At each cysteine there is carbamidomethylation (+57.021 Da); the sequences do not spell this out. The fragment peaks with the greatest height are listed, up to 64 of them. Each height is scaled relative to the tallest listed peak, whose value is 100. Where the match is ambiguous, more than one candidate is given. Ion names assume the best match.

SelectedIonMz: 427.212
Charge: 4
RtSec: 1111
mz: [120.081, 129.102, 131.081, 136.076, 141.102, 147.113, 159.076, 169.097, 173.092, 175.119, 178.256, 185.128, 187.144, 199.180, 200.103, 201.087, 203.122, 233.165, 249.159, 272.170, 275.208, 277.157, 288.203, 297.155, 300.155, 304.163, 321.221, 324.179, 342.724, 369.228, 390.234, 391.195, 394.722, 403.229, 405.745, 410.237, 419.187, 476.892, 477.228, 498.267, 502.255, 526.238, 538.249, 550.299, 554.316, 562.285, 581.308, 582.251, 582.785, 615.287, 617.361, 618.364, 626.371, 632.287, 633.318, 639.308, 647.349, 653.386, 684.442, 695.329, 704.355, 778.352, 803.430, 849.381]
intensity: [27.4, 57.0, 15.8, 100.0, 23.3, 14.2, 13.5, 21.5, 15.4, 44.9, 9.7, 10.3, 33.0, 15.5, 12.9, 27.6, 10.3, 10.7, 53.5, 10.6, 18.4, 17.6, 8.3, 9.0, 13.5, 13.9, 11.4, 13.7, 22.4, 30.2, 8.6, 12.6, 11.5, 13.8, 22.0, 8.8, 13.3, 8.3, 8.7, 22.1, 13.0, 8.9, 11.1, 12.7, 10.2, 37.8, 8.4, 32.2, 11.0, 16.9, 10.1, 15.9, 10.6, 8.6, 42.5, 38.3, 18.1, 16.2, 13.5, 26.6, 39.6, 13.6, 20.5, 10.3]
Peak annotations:
175.119  y1
304.163  y2
391.195  y3
615.287  y5
778.352  y6
849.381  y7
538.249  y9^2
233.165  a2
120.081  imm. F
136.076  imm. Y
Best candidate: LFQKNPEAYSHSER, 99%
Calculated monoisotopic mass: 1704.8220 Da | Share of listed intensity explained: 21% | Species: Mus musculus | Observed mass: 1704.819 Da | Order not fixed by the main ion series: L1-N5, P6-E7, S10-H11

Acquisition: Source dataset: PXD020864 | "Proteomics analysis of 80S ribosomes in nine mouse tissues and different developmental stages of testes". The origin of the sample is Mus musculus. Conditions of this sample: material: liver; time: adult; extract: 80S ribosome (monosome) proteins. The digesting enzyme was trypsin. Measured on Orbitrap Fusion Lumos (HCD).